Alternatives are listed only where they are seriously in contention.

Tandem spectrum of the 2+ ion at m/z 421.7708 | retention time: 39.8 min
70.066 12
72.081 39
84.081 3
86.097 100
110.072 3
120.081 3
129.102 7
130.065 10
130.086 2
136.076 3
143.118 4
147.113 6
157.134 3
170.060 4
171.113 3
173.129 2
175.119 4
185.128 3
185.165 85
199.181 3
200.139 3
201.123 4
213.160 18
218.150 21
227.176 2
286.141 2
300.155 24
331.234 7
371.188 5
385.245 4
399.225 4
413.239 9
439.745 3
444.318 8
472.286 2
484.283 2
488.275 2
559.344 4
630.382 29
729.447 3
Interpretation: LVADLIAK
Reliability: 99%
Not ruled out: none in contention
Mods: none; Molecular formula: C39H71N9O11; Calculated monoisotopic mass: 841.5273 Da; Intensity explained: 87%; Cleavages seen: 7 of 7; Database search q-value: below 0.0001; From protein: HTH cro/C1-type domain-containing protein (FRAAL1014, Q0RRY6); Residues: 105-112; Taxon: Frankia alni; Measured neutral mass: 841.527 Da
Fragment assignments: imm. L/I = 86.097 | a2 = 185.165 | imm. V = 72.081 | y6 = 630.382 | ADL internal = 300.155 | y2 = 218.150 | b2 = 213.160 | ADLI internal = 413.239 | y4 = 444.318 | y1-H2O = 129.102 | y3 = 331.234 | y1 = 147.113 | VA-CO internal = 143.118 | b4 = 399.225 | y2-NH3 = 201.123 | y5 = 559.344 | IA-CO internal = 157.134 | VA internal = 171.113 | imm. K-NH3 = 84.081 | y2-H2O = 200.139 | IA internal = 185.128 | y7 = 729.447 | LI-CO internal = 199.181 | y1-NH3 = 130.086 | VAD internal = 286.141 | LI internal = 227.176

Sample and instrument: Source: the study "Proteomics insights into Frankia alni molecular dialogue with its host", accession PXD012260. organism=Frankia alni ACN14a. Sample conditions: strain: ACN14a. The protein sample was treated with trypsin for digestion. Recorded on Q Exactive.